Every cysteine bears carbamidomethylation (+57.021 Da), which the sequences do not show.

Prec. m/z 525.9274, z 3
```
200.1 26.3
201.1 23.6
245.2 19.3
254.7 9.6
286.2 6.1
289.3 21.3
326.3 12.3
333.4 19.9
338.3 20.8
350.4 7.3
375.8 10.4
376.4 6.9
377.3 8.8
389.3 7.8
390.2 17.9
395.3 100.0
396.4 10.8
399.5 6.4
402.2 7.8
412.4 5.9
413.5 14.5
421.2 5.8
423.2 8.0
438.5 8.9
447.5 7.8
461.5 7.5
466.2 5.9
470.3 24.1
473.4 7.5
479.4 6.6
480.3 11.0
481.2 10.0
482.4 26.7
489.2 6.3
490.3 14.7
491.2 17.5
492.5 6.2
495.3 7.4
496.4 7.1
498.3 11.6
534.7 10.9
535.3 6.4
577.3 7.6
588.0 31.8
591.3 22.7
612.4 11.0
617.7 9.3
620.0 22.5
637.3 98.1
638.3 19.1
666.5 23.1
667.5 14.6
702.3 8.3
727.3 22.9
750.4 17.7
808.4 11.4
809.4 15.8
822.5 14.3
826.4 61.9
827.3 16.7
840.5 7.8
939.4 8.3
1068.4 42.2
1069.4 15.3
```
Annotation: [(338.3, "y2 +YR"), (395.3, "y3 +G"), (254.7, "y4^2 +I"), (637.3, "y5 +E"), (750.4, "y6 +I"), (375.8, "y6^2"), (588.0, "y10^2"), (702.3, "y12^2 +ND"), (402.2, "b4"), (612.4, "b6 +PI"), (727.3, "b7 +D"), (826.4, "b8 +V"), (939.4, "b9 +I"), (470.3, "b9^2"), (1068.4, "b10 +E"), (534.7, "b10^2"), (591.3, "b11^2 +I"), (620.0, "b12^2 +G"), (490.3, "y4-18"), (808.4, "b8-18"), (396.4, "y3+i"), (638.3, "y5+i"), (827.3, "b8+i"), (1069.4, "b10+i")]
Best match: GDNDPIDVIEIGYR
Probability: 99%
Modified residues: none | Molecular formula: C68H106N18O25 | Error: +1.7 ppm | Intensity explained: 57% | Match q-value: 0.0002 | Stretches of unproven order: G1-D2, N3-D4, P5-I6, Y13-R14

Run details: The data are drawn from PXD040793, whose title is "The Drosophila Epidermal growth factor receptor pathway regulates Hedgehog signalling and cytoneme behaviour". Sample from Drosophila melanogaster. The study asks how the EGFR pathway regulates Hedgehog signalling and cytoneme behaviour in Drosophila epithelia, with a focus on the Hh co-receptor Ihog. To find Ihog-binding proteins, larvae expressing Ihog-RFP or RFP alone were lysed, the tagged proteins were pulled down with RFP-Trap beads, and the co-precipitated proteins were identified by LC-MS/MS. The sample: material: whole larvae; genotype: act-Gal4, Gal80ts > UAS-Ihog-RFP; treatment: RFP-Trap pull-down of Ihog-RFP; time: 18 h transgene expression; extract: RFP-Trap immunoprecipitate. The digesting enzyme was trypsin. Setup: LTQ Orbitrap Velos, CID. Fragment m/z values are accurate only to about 0.5.